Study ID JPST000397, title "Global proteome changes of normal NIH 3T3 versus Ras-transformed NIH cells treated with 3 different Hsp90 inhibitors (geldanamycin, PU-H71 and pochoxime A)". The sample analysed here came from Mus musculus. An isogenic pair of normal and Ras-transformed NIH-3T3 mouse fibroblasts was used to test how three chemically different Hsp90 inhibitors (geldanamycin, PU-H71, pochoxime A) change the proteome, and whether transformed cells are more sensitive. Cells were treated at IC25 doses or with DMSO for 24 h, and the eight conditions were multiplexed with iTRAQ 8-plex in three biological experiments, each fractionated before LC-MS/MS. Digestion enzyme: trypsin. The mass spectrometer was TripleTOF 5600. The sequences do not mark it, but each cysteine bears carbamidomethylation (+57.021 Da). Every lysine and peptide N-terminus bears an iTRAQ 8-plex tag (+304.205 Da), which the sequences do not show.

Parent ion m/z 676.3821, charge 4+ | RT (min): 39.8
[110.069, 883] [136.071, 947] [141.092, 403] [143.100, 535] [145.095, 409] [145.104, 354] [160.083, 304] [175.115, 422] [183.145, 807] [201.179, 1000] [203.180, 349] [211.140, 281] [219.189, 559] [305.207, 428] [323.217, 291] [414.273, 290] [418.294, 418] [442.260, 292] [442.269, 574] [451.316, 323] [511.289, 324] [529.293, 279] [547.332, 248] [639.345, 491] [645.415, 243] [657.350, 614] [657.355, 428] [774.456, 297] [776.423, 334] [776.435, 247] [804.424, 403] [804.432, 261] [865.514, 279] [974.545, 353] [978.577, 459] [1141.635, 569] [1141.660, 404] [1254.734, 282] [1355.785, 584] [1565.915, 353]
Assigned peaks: y1 at 175.12, y4 at 865.51, y5 at 978.58, y6 at 1141.66, y7 at 1254.73, y8 at 1355.79, y10 at 1565.92, b1 at 442.27, b2 at 529.29, b3 at 657.36, b4 at 804.43, b6 at 974.55, y10-18^2 at 774.46, b2-18 at 511.29, b3-18 at 639.35, a1 at 414.27, a4 at 776.44, immonium H at 110.07
Peptide: HSQFIGYPITLYLEKER, 0.99
Mods: only the fixed ones | Formula: C112[13C]14H196N30[15N]2O33 | Precursor error: -2.2 ppm | Intensity explained: 42% | Cleavages seen: 12 of 16 | Protein: Heat shock protein HSP 90-beta (Hsp90ab1, P11499) | Location: 205-221 | Taxon: Mus musculus | Neutral mass: 2701.499 Da | Stretches of unproven order: I5-G6, P8-I9, E14-E16